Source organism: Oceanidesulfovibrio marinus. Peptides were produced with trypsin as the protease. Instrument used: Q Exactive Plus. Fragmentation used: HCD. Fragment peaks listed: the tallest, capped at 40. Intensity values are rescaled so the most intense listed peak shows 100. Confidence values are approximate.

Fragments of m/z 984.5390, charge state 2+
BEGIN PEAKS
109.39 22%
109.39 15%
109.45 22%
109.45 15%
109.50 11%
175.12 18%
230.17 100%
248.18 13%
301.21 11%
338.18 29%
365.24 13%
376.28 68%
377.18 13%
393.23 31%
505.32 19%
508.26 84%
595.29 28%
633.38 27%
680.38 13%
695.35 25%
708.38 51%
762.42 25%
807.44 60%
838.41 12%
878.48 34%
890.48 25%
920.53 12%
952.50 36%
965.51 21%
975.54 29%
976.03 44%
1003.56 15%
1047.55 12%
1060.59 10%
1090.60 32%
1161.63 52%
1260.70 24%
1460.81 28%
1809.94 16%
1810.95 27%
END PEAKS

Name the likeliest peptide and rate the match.
- (tmt)-YDSLVASLQEQEK(tmt)	99%

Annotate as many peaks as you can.
230.17 → cleaved tag
365.24 → a1
376.28 → y1
393.23 → b1
505.32 → y2
508.26 → b2
595.29 → b3
633.38 → y3
680.38 → a4
708.38 → b4
762.42 → y4
807.44 → b5
878.48 → b6
890.48 → y5
965.51 → b7
975.54 → prec-H2O(2+)
976.03 → prec-NH3(2+)
1003.56 → y6
1060.59 → b8-H2O
1090.60 → y7
1161.63 → y8
1260.70 → y9
1460.81 → y11